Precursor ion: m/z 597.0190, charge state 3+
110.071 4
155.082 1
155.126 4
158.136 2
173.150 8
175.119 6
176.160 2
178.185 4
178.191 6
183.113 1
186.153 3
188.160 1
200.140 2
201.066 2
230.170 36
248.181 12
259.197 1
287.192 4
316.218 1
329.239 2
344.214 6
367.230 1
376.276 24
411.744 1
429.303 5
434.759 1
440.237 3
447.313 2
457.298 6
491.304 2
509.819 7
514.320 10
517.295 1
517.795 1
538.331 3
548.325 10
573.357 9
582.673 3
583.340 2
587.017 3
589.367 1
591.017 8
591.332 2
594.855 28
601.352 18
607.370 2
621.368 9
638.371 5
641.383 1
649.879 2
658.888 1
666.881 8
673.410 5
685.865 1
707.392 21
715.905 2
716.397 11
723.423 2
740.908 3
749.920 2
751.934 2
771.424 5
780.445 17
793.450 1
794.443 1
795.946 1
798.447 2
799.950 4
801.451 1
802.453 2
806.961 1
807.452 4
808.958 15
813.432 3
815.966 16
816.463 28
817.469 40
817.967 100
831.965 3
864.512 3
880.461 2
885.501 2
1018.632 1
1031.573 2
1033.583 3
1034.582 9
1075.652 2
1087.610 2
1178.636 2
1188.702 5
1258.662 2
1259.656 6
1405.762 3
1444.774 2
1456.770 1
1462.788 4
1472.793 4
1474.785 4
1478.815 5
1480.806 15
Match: [TMT6plex]-GGLGSP[Oxidation]GP[Oxidation]K[TMT6plex]GDK[TMT6plex]
How sure: 90%
Modified residues: a TMT 6/10/11-plex tag on the N-terminus, oxidation on P6, oxidation on P8, a TMT 6/10/11-plex tag on K9 and a TMT 6/10/11-plex tag on K12; Precursor mass error: +0.1 ppm; Intensity explained: 37%; Bonds covered: 10 of 11; Protein match: Collagen alpha-1(III) chain (COL3A1, P02461); Taxon: Homo sapiens
Peak assignments: y1 376.276 | y2 491.304 | y3 548.325 | y5 1018.632 | y5 2+ 509.819 | y6 1075.652 | y6 2+ 538.331 | y7 1188.702 | y7 2+ 594.855 | y8 2+ 638.371 | y9 2+ 666.881 | y10 2+ 723.423 | y11 2+ 751.934 | b1 287.192 | b2 344.214 | b3 457.298 | b4 514.320 | b5 601.352 | b7 771.424 | b9 2+ 621.368 | b10 2+ 649.879 | b11 2+ 707.392 | b5-H2O 583.340 | a1 259.197 | a2 316.218 | a3 429.303 | a5 573.357 | precursor-H2O 3+ 591.017 | int(P[Oxidation]GP[Oxidation]K[TMT6plex]) 641.383 | int(P[Oxidation]GP[Oxidation]K[TMT6plex]GD) 813.432 | intact tag 230.170

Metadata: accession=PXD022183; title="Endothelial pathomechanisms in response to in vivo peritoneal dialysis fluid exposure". The sample is from Homo sapiens. Proteolysis: trypsin. Acquisition: HCD on Q Exactive.